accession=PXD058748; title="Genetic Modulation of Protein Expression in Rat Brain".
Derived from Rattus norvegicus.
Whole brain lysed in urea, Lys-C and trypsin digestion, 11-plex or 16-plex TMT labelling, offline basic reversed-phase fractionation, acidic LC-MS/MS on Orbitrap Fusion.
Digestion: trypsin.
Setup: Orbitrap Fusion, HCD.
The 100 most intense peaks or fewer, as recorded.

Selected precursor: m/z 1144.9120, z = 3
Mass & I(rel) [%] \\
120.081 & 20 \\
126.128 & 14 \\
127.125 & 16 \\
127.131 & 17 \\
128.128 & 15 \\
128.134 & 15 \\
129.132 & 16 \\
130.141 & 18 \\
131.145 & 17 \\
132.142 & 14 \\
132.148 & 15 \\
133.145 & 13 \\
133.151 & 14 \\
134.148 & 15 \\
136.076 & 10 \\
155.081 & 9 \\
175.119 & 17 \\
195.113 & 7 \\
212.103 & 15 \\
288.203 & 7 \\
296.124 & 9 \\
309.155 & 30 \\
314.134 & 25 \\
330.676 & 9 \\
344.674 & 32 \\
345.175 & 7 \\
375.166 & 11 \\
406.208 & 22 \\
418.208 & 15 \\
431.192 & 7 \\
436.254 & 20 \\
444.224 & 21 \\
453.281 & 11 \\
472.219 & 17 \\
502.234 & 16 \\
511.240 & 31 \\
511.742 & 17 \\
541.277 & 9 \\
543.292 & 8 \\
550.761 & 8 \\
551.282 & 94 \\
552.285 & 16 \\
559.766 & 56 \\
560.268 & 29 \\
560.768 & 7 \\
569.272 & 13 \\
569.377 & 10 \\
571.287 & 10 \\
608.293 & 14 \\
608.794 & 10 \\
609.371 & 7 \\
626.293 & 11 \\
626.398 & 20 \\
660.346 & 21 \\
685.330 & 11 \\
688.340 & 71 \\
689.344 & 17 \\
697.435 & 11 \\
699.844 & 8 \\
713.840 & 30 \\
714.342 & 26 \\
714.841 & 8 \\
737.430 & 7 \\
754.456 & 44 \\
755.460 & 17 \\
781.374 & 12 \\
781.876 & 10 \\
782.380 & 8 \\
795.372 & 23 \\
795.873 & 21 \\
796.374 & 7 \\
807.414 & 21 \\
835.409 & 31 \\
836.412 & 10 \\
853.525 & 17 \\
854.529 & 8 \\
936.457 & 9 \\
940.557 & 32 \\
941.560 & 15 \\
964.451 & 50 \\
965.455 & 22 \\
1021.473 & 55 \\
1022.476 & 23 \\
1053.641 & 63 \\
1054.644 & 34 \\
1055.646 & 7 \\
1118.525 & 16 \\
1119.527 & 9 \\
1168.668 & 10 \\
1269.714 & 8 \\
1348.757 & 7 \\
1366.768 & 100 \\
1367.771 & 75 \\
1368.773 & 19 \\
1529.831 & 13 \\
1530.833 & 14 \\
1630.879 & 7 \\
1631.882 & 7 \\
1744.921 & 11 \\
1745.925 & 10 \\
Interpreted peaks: y1 +R (175.119), y2 +L (288.203), y5 +PAI (569.377), y6 +G (626.398), y7 +A (697.435), y8 +G (754.456), y9 +V (853.525), y10 +S (940.557), y11 +L (1053.641), y12 +D (1168.668), y13 +T (1269.714), y14 +P (1366.768), y15 +Y (1529.831), y16 +T (1630.879), y17 +N (1744.921), b1 +[TMTpro]-M (436.254), b2 +D (551.282), b3 +H (688.340), b3++ (344.674), b4 +F (835.409), b4++ (418.208), b5 +E (964.451), b6 +G (1021.473), b6++ (511.240), b7 +P (1118.525), b7++ (559.766), b8++ +P (608.293), b10++ +PN (713.840), b11++ +Y (795.372), y6-NH3 (609.371), y8-NH3 (737.430), y14-H2O (1348.757), b6-H2O++ (502.234), b7-H2O++ (550.761), a3 (660.346), a4 (807.414), a5 (936.457), GP internal (155.081), PP internal (195.113), PN internal (212.103), PTD-H2O internal (296.124), PPN internal (309.155), PTD internal (314.134), PNY internal (375.166), PPPN internal (406.208), FEGP internal (431.192), PPNY internal (472.219), PPPNY internal (569.272), PPNYV internal (571.287), PPNYVN internal (685.330), F immonium (120.081), Y immonium (136.076), tag reporter (126.128), tag reporter (127.125), tag reporter (127.131), tag reporter (128.128), tag reporter (128.134), tag reporter (129.132), tag reporter (130.141), tag reporter (131.145), tag reporter (132.142), tag reporter (132.148), tag reporter (133.145), tag reporter (133.151), tag reporter (134.148), b3++ M+1 (345.175), b6++ M+1 (511.742), b2 M+1 (552.285), b7++ M+1 (560.268), b7++ M+2 (560.768), b8++ M+1 (608.794), b3 M+1 (689.344), b10++ M+1 (714.342), b10++ M+2 (714.841), y8 M+1 (755.460), b11++ M+1 (795.873), b11++ M+2 (796.374), b4 M+1 (836.412), y9 M+1 (854.529), y10 M+1 (941.560), b5 M+1 (965.455), b6 M+1 (1022.476), y11 M+1 (1054.644), y11 M+2 (1055.646), b7 M+1 (1119.527), y14 M+1 (1367.771), y14 M+2 (1368.773), y15 M+1 (1530.833), y16 M+1 (1631.882), y17 M+1 (1745.925)
Top candidate: [TMTpro]-MDHFEGPPPNYVNTYPTDLSVGAGPAILR
Confidence in the match: almost certain
Chemical formula: C149[13C]7H235N37[15N]2O46S | Theoretical neutral mass: 3431.7145 Da | Precursor error: -0.1 ppm | Cleavages seen: 25 of 28 | Protein match: Dmx-like 2 (Dmxl2, F1M3W5) | Position in protein: 2560-2588 | Species: Rattus norvegicus